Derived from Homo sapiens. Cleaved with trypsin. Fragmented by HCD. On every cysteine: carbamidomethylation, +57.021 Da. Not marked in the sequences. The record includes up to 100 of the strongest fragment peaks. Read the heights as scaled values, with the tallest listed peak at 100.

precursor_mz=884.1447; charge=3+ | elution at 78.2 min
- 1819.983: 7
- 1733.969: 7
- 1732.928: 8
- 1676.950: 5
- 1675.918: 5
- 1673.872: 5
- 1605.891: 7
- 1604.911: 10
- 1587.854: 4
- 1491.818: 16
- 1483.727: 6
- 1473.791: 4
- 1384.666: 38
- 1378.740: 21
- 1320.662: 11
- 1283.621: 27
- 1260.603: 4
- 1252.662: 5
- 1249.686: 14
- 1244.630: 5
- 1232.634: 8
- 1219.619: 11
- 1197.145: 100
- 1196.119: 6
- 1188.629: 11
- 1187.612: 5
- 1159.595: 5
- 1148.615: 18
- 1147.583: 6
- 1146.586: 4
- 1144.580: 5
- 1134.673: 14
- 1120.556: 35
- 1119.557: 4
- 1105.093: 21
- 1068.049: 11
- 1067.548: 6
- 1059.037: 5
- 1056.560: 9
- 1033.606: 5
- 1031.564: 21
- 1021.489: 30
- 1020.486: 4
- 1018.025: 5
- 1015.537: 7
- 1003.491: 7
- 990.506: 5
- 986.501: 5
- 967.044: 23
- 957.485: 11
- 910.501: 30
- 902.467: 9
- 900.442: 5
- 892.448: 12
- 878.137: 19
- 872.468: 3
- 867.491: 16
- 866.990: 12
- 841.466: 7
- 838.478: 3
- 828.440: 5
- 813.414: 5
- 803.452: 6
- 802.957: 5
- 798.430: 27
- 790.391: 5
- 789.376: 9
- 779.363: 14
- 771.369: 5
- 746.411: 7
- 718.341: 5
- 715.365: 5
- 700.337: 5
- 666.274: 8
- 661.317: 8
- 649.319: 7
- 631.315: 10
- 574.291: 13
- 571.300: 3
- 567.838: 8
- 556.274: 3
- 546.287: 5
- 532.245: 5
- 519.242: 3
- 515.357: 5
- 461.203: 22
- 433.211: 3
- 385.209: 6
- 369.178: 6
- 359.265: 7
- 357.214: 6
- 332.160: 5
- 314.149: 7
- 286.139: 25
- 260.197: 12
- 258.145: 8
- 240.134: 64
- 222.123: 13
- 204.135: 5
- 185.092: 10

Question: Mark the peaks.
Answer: 260.20 y2 | 359.27 y3 | 515.36 y5 | 1033.61 y9 | 1134.67 y10 | 567.84 y10++ | 1249.69 y11 | 1378.74 y12 | 1491.82 y13 | 746.41 y13++ | 1604.91 y14 | 802.96 y14++ | 1675.92 y15 | 838.48 y15++ | 1732.93 y16 | 866.99 y16++ | 1819.98 y17 | 910.50 y17++ | 967.04 y18++ | 1031.56 y19++ | 1105.09 y20++ | 1148.62 y21++ | 1197.15 y22++ | 798.43 y22+++ | 258.15 b2 | 718.34 b6 | 1159.60 b11 | 1146.59 b21++ | 1196.12 b22++ | 1252.66 b23++ | 1473.79 y13-H2O | 1587.85 y14-NH3 | 1188.63 y22-NH3++ | 240.13 b2-H2O | 700.34 b6-H2O | 813.41 b7-H2O | 900.44 b8-H2O | 957.49 b9-H2O | 571.30 b11-H2O++ | 1187.61 b22-NH3++ | 878.14 p-H2O+++ | 185.09 int(PS) | 314.15 int(PSF-H2O) | 332.16 int(PSF) | 461.20 int(PSFE) | 574.29 int(PSFEL) | 661.32 int(PSFELS) | 803.45 y14++ iso1 | 867.49 y16++ iso1

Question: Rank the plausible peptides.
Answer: EKPSFELSGALLEDTNTFRGVVIK
Match confidence: almost certain, 99%